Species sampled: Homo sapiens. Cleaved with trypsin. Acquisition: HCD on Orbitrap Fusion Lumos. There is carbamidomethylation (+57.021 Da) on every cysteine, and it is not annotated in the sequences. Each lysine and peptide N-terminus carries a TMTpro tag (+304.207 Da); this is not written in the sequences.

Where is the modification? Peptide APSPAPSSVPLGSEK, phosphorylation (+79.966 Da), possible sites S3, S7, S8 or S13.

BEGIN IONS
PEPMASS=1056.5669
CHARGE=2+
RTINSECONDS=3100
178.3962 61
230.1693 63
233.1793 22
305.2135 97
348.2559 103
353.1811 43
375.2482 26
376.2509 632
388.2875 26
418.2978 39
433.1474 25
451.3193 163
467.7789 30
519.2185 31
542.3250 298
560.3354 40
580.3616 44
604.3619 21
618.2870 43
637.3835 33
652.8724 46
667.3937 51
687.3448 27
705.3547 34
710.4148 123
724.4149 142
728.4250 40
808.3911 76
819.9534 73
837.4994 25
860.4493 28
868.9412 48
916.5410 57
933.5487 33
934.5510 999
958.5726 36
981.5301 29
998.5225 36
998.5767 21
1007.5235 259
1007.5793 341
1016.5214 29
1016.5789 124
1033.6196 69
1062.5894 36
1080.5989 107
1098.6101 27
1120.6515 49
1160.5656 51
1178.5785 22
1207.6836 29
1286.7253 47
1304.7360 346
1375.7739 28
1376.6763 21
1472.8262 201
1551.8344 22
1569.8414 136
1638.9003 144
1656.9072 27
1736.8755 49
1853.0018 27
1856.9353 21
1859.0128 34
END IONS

It sits on S3: APS(+79.97)PAPSSVPLGSEK. The fragment evidence, b5 at 808.3911, y10 at 1304.7360 and y12 at 1472.8262, agrees with S3 but not with S7. b5 at 808.3911, y10 at 1304.7360 and y12 at 1472.8262 can be explained by S3 but not by S8. S3 fits y6 at 934.5510, y10 at 1304.7360 and y12 at 1472.8262; the alternative, S13, fails to.

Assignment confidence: near certain
Explained peaks: 451.3193 [y1] | 580.3616 [y2] | 667.3937 [y3] | 724.4149 [y4] | 837.4994 [y5] | 934.5510 [y6] | 1033.6196 [y7] | 1120.6515 [y8] | 1207.6836 [y9] | 1304.7360 [y10] | 652.8724 [y10++] | 1375.7739 [y11] | 1472.8262 [y12] | 1736.8755 [y14] | 868.9412 [y14++] | 376.2509 [b1] | 808.3911 [b5] | 1178.5785 [b9] | 916.5410 [y6-H2O] | 1286.7253 [y10-H2O] | 1638.9003 [y14-H3PO4] | 819.9534 [y14-H3PO4++] | 542.3250 [b3-H3PO4] | 710.4148 [b5-H3PO4] | 981.5301 [b8-H3PO4] | 1080.5989 [b9-H3PO4] | 1160.5656 [b9-H2O] | 348.2559 [a1] | 1007.5793 [precursor-H3PO4++] | 353.1811 [int PAPS] | 433.1474 [int PS(+79.97)PA] | 305.2135 [intact tag]